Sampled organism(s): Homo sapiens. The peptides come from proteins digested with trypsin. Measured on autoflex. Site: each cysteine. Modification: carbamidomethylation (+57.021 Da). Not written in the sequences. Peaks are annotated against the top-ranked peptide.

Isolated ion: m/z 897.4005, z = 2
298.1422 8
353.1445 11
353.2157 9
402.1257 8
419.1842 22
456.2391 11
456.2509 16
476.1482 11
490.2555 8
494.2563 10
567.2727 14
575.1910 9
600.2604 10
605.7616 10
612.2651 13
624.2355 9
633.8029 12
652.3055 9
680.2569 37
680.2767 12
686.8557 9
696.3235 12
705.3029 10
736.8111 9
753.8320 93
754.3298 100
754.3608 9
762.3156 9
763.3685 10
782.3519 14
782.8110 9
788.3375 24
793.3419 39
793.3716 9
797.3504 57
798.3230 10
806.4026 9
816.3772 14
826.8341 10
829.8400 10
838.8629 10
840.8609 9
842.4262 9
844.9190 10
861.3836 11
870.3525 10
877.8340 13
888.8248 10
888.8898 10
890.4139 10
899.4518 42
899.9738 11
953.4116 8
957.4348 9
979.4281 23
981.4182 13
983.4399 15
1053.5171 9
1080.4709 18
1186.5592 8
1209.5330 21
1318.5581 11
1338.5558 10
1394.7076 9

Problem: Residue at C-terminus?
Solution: Arginine, symbol R.

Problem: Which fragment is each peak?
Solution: 419.18 = y3; 680.28 = y5; 793.34 = y6; 979.43 = y7; 1080.47 = y8; 1209.53 = y9; 1338.56 = y10; 705.30 = y11²⁺; 753.83 = y12²⁺; 797.35 = y13²⁺; 840.86 = y14²⁺; 456.25 = b5; 788.34 = y13-H2O²⁺; 567.27 = b6-H2O; 696.32 = b7-H2O; 983.44 = b9-H2O; 888.89 = prec-NH3²⁺; 754.33 = y12²⁺ iso1

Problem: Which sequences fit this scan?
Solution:
1) ISSPAEETWITCEDR (prob. 99%)

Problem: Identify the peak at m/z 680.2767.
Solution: m/z 680.2767 corresponds to y5, i.e. the last 5 residues (TCEDR), charge 1+.

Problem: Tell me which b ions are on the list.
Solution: b5.

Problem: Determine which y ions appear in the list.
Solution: y3, y5, y6, y7, y8, y9, y10, y11, y12, y13 and y14.